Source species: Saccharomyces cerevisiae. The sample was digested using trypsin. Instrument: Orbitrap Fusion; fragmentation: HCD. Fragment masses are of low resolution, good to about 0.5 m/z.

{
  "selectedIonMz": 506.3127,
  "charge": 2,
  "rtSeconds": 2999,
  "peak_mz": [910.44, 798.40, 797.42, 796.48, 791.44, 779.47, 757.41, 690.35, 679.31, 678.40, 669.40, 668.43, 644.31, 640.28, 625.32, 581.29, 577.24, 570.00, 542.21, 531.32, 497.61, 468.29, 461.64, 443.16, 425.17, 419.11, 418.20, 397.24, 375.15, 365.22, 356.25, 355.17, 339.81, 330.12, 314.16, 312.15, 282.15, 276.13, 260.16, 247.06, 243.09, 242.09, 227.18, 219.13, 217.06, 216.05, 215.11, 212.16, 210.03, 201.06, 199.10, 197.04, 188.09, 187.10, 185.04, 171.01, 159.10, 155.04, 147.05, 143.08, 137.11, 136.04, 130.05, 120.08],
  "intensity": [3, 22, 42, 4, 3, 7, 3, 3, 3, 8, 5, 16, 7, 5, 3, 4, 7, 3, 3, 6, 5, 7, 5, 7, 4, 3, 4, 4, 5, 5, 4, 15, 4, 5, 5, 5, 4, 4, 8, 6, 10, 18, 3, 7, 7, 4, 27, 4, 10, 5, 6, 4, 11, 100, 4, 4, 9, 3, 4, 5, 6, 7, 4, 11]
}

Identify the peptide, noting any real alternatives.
{"TLESLILSK(+8.01)": 0.99}

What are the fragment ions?
155.04 y1 | 242.09 y2 | 355.17 y3 | 468.29 y4 | 581.29 y5 | 668.43 y6 | 797.42 y7 | 910.44 y8 | 215.11 b2 | 779.47 y7-H2O | 197.04 b2-H2O | 187.10 a2 | 356.25 y3 isotope | 669.40 y6 isotope | 798.40 y7 isotope

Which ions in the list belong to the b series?
b2.

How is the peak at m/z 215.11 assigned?
The peak at m/z 215.11 is assigned to b2, which represents the first 2 residues (TL), charge 1+.